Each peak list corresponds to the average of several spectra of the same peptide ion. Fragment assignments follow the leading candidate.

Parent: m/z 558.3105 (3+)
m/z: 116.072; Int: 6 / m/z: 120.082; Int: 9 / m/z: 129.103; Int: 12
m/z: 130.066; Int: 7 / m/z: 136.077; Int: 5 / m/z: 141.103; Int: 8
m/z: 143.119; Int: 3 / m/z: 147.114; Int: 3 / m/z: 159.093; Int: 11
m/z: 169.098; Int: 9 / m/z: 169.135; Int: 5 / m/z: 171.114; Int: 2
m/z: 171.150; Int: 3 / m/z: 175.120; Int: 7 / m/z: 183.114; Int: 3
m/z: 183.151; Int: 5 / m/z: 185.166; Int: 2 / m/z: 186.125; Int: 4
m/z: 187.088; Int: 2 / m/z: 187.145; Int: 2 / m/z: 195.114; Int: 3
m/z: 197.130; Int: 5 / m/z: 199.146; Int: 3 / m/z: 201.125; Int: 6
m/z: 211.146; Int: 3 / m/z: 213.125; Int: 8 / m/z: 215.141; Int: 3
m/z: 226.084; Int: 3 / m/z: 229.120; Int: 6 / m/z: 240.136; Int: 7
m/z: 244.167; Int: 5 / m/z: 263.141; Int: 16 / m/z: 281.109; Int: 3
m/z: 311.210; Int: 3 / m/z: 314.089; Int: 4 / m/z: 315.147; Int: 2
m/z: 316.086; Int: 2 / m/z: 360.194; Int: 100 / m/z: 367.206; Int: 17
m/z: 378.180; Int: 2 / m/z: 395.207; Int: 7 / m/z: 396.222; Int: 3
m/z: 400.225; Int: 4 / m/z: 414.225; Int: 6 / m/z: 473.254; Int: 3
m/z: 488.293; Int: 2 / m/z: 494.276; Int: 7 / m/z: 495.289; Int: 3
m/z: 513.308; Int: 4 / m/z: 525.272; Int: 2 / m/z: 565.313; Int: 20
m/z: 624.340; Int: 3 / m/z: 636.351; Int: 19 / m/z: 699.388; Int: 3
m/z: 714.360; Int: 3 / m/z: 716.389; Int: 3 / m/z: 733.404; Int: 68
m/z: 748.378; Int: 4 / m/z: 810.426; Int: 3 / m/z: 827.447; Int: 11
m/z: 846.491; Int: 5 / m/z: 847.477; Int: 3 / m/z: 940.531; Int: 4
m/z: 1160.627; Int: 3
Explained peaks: 175.12 y_1 | 395.21 y_3 | 494.28 y_4 | 565.31 y_5 | 636.35 y_6 | 733.40 y_7 | 367.21 y_7^2 | 846.49 y_8 | 1160.63 y_10 | 229.12 b_2 | 513.31 b_5 | 699.39 b_6 | 827.45 b_7 | 940.53 b_8 | 378.18 y_3-NH3 | 810.43 b_7-NH3 | 201.13 a_2 | 141.10 int PA-CO | 143.12 int AV-CO | 169.10 int PA | 171.11 int AV | 183.15 int LP-CO | 186.13 int GK | 211.15 int LP | 240.14 int PAA | 263.14 int VY | 315.15 int WQ | 400.23 int DGKV | 136.08 immonium Y | 159.09 immonium W
What it could be:
* IDGKVWQLPAAVYGR 99%
Mods: none
Molecular formula: C78H121N21O20
Explained intensity: 54%
Backbone bonds with an ion: 10 of 14
Protein's organism: Escherichia coli
Order taken from the database: I1-D2, G3-V5, Y13-G14

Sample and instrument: Sample source (organism): Escherichia coli. Ions fragmented via HCD.